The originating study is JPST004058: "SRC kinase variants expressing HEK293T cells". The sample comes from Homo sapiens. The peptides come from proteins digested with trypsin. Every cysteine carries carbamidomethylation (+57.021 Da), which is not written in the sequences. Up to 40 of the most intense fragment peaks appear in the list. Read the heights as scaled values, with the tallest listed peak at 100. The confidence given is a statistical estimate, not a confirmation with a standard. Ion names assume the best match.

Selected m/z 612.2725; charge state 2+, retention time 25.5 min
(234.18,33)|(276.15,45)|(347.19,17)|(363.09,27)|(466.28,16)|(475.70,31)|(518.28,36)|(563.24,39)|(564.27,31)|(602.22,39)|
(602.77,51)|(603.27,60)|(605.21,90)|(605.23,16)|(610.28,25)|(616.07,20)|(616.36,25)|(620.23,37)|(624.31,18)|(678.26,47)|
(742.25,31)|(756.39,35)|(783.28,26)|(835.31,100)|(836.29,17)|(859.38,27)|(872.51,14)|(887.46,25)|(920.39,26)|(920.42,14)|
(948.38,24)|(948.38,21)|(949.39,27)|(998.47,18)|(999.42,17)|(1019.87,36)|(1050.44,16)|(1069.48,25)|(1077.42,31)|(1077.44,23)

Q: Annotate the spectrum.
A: 276.15: y2, 518.28: y4, 756.39: y6, 999.42: y7, 605.21: b4, 835.31: b6, 948.38: b7, 1077.42: b8, 920.39: a7, 603.27: p-H2O^2

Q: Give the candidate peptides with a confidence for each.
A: [-17.0265]-QIY[+79.9663]HTELEK
Confidence in the match: confident
Could also be: none in contention

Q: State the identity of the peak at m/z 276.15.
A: What appears at m/z 276.15 is y2, namely the last 2 residues (EK), charge 1+.

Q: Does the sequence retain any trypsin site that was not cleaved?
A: Count: 0.